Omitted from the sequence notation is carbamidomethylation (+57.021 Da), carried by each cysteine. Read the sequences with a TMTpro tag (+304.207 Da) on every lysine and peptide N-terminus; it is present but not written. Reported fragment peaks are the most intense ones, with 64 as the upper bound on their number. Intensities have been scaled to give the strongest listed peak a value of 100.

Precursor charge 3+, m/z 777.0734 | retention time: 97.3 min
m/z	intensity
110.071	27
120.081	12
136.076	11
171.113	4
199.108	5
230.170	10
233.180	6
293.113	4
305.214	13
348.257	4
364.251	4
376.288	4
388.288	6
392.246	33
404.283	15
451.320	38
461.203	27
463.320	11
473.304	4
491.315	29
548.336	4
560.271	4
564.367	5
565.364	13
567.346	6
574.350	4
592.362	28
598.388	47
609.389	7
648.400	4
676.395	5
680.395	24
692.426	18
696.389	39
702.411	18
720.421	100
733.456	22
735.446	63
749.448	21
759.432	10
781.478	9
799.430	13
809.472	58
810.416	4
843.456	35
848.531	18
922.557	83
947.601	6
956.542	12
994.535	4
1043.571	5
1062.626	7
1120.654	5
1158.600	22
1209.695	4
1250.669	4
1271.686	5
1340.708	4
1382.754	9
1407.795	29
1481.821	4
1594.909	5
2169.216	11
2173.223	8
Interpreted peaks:
y1: 451.320
y4: 799.430
b2: 565.364
b3: 680.395
b4: 843.456
b5: 956.542
b6: 1043.571
b7: 1158.600
b8: 1271.686
y2-NH3: 548.336
y3-CH4SO: 648.400
y6-CH4SO: 994.535
imm F: 120.081
imm Y: 136.076
cleaved tag: 305.214
Candidates, best first:
#1 FLDYLSDLCVSM[Oxidation]NK (99%)
Chemical formula: C91[13C]14H167N19[15N]4O31S2
Precursor error: -0.3 ppm
Explained intensity: 20%
Backbone bonds with an ion: 9 of 13
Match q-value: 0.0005
Organism: Rattus norvegicus
Observed mass: 2328.198 Da
Order not shown by the fragments: F1-L2, C9-V10, S11-N13
Another precursor seems to contribute: VYEILPTFDVLHFK (3+), giving b2 567.346, y2 598.388, b3 696.389, y3 735.446, b4 809.472, y4 848.531, b5 922.557, y5 947.601, y6 1062.626, b7 1120.654, y7 1209.695, b9 1382.754, y9 1407.795, b10 1481.821, b11 1594.909

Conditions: The sample was taken from Rattus norvegicus. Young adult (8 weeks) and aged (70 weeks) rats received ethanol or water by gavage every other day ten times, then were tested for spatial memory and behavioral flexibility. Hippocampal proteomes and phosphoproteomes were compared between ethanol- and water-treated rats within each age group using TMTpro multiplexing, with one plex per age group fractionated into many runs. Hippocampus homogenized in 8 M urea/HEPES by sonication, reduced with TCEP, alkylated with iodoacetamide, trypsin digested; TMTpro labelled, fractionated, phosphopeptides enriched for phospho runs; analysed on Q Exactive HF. Conditions of this sample: material: hippocampus; time: aged (70 weeks old at start); tmt mix: ethanol gavage and water gavage rats; fraction: 5. The enzyme used for digestion was trypsin. Spectra from Q Exactive HF.